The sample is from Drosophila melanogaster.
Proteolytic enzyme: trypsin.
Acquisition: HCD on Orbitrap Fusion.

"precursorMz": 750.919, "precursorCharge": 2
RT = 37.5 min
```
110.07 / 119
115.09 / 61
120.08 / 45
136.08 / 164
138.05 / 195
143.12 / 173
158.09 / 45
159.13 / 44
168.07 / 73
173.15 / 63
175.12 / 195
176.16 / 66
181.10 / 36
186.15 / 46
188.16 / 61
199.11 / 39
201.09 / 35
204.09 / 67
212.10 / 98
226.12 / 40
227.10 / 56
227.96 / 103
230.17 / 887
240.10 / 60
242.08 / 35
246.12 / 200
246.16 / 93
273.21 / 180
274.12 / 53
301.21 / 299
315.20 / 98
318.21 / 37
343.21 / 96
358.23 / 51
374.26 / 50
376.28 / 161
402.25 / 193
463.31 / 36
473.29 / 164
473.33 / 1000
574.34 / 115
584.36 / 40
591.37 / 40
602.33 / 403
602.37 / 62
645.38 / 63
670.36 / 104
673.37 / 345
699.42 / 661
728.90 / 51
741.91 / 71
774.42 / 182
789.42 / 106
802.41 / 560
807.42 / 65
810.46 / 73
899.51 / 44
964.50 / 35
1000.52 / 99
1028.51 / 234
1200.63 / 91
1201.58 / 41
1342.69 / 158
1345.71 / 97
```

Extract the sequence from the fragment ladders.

The 2+ precursor at m/z 750.919 corresponds to a neutral mass of 1499.823 Da.

y ladder, starting at 19.018 for water plus a proton, read from the C-terminus:
y1 376.28: +357.26 = K(+229.16)
y2 473.33: +97.05 = P
y3 602.37: +129.04 = E
y4 699.42: +97.05 = P
y6 899.51: +200.09 = a gap that may be A + E (this step gives no order)
y ion 1200.63: +301.12 = a gap that may be D + W (this step gives no order)
Delta (MH+ - last y): 300.20 = A with the terminal +229.16

We read the b series from the N-terminus, starting from a proton (1.007):
b1 301.21: +300.20 = A with the terminal +229.16
b2 402.25: +101.04 = T
b3 473.29: +71.04 = A
b4 602.33: +129.04 = E
b5 673.37: +71.04 = A
b6 802.41: +129.04 = E
b8 1028.51: +226.10 = a gap that may be E + P (this step gives no order)
How far from the last b ion to MH+ minus water? 454.31 = a gap that may be K(+229.16) + P (this step gives no order)

The matching peptide is [TMT6plex]-ATAEAEPEPK[TMT6plex]; 1499.824 Da is its calculated mass.

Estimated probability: 99%
Peaks accounted for: 199.11: internal EP-CO; 201.09: internal AE; 227.10: internal EP; 230.17: tag ion; 273.21: a1; 301.21: b1; 374.26: a2; 376.28: y1; 402.25: b2; 473.29: b3; 473.33: y2; 574.34: a4; 584.36: y3-H2O; 602.33: b4; 602.37: y3; 645.38: a5; 673.37: b5; 699.42: y4; 741.91: parent-H2O++; 774.42: a6; 802.41: b6; 810.46: y5-H2O; 899.51: y6; 1000.52: a8; 1028.51: b8; 1200.63: y9